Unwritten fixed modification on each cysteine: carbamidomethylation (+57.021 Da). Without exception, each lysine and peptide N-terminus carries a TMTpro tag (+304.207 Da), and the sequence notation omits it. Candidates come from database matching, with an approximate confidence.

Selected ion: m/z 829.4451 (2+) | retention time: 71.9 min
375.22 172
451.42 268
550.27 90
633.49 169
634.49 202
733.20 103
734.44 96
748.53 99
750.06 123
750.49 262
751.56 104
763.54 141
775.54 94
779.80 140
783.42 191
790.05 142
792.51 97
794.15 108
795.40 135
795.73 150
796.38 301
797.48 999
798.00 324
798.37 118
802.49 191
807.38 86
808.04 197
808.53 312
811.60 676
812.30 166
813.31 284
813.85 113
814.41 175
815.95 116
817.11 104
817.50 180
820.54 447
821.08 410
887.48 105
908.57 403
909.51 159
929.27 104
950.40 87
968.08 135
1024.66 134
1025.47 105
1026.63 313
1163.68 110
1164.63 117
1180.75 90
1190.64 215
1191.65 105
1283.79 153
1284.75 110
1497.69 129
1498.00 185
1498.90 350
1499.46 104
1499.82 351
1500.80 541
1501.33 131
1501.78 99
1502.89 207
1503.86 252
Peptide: YNNVLPYDISR (90%)
PTMs: only the fixed ones; Molecular formula: C69[13C]7H117N17[15N]2O22; Share of listed intensity explained: 18%; Cleavages seen: 4 of 10; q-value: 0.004; Protein's organism: Homo sapiens; Neutral mass: 1656.876 Da
Peak assignments: precursor-18^2 at 820.54, b5 at 908.57, y6 at 750.49, y10 at 1190.64, y3 at 375.22, b5 M+1 at 909.51, b8 at 1283.79, b4 at 795.40, b8 M+1 at 1284.75, y10 M+1 at 1191.65, y6 M+1 at 751.56

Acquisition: The sample was taken from Homo sapiens. Conditions of this sample: material: cultured cells; extract: OOPS interface (RNA-bound proteins); mixed conditions: mesothelioma patient-derived cell lines 7T, 8T, 13T and healthy primary control cells. Enzymatic digestion was performed using trypsin. Instrument: Orbitrap Fusion Lumos; fragmentation: CID. The fragment scans are low resolution (about ±0.5 m/z).